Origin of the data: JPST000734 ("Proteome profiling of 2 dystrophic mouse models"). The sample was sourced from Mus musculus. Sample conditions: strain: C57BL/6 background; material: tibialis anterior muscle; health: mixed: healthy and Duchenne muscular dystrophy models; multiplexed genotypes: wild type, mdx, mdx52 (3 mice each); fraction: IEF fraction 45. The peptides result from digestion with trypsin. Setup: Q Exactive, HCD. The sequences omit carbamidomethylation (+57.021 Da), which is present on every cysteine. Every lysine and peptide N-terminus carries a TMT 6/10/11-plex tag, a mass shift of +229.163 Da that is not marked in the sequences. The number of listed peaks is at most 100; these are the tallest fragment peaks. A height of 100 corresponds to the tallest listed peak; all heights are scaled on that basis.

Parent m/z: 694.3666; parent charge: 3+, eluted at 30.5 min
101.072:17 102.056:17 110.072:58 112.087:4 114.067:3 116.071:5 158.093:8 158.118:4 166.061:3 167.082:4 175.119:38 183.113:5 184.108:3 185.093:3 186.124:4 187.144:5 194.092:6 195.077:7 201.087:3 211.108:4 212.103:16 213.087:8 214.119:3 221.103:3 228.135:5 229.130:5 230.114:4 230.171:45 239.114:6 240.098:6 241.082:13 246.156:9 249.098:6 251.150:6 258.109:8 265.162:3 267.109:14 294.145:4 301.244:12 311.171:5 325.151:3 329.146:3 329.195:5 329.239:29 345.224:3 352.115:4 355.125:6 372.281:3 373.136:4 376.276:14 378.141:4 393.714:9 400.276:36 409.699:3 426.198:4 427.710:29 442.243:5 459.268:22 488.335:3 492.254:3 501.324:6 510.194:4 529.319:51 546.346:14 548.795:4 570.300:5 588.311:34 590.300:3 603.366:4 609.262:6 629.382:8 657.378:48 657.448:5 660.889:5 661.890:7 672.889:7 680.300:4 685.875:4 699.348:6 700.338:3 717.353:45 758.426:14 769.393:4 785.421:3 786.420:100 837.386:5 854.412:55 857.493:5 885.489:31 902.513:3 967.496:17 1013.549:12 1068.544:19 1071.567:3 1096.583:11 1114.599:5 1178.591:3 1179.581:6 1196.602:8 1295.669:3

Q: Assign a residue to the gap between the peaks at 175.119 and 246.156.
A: Between the peaks lies a gap of 71.037, matching alanine (A), for which the residue mass is 71.037.

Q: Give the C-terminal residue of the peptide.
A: Arginine (R).

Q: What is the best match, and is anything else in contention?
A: VAEQEVQTIHEENVAR [99%]

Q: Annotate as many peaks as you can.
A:
- 101.072: immonium Q
- 102.056: immonium E
- 110.072: immonium H
- 112.087: immonium R-NH3
- 158.093: y_1-NH3
- 175.119: y_1
- 186.124: internal NV-CO
- 201.087: internal AE
- 212.103: internal QT-H2O
- 214.119: internal NV
- 228.135: internal VQ
- 229.130: y_2-NH3
- 230.114: internal QT
- 230.171: cleaved tag
- 239.114: internal HE-CO
- 240.098: internal EQ-H2O
- 246.156: y_2
- 249.098: internal HE-H2O
- 251.150: internal IH
- 258.109: internal EQ
- 267.109: internal HE
- 301.244: a_1
- 329.146: internal AEQ
- 329.239: b_1
- 345.224: y_3
- 355.125: internal EEN-H2O
- 372.281: a_2
- 373.136: internal EEN
- 400.276: b_2
- 427.710: y_7 2+
- 442.243: y_4-NH3
- 459.268: y_4
- 501.324: a_3
- 510.194: internal HEEN
- 529.319: b_3
- 570.300: y_5-H2O
- 588.311: y_5
- 629.382: a_4
- 657.378: b_4
- 699.348: y_6-H2O
- 717.353: y_6
- 758.426: a_5
- 769.393: b_5-NH3
- 786.420: b_5
- 837.386: y_7-NH3
- 854.412: y_7
- 857.493: a_6
- 885.489: b_6
- 967.496: y_8
- 1013.549: b_7
- 1068.544: y_9
- 1096.583: b_8-H2O
- 1114.599: b_8
- 1178.591: y_10-H2O
- 1179.581: y_10-NH3
- 1196.602: y_10
- 1295.669: y_11

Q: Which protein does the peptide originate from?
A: RNA polymerase II-associated protein 1 (Rpap1, Q80TE0), residues 219 to 234.

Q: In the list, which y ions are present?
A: y1, y2, y3, y4, y5, y6, y7, y8, y9, y10 and y11.

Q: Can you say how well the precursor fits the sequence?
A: Against the calculated m/z of 694.3657, the error is +1.3 ppm.

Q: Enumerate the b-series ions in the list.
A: b1, b2, b3, b4, b5, b6, b7 and b8.